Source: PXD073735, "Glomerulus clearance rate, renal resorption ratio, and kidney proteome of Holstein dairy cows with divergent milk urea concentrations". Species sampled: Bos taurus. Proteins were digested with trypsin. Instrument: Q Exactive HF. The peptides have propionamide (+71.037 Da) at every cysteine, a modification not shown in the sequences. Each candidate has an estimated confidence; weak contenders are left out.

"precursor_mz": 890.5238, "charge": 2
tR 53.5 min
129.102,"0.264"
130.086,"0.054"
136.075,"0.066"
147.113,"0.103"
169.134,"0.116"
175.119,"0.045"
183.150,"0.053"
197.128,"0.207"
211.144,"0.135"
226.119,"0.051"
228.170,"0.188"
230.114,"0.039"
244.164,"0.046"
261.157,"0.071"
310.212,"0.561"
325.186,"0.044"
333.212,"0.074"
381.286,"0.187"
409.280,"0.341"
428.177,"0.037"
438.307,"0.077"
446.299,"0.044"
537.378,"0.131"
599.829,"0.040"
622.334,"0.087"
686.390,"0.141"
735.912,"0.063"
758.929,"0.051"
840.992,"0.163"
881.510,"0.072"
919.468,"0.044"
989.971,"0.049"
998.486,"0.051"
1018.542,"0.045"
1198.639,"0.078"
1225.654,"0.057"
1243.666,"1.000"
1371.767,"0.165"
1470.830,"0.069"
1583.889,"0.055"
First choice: VPIVKPQVASWELSVK
Posterior probability: 0.99
Mods: none; Formula: C84H138N20O22; Calculated monoisotopic mass: 1779.0295 Da; Cleavages seen: 9 of 15; Protein: Propionyl-CoA carboxylase alpha chain, mitochondrial (PCCA, A0A3Q1LYL5); Location: 551-566; Order not shown by the fragments: P6-Q7, V8-E12, S14-V15
Marked peaks: 129.102: y1-18, 130.086: y1-17, 147.113: y1, 169.134: a2, 183.150: PI-28 internal, 197.128: b2, 211.144: PI internal, 226.119: PQ internal, 228.170: y2-18, 310.212: b3, 325.186: PQV internal, 333.212: y3, 381.286: a4, 409.280: b4, 438.307: PIVK internal, 446.299: y4, 537.378: b5, 622.334: y11(2+), 686.390: y12(2+), 735.912: y13(2+), 758.929: b14-18(2+), 840.992: y15(2+), 881.510: precursor-18(2+), 1018.542: y9, 1225.654: y11-18, 1243.666: y11, 1371.767: y12, 1470.830: y13, 1583.889: y14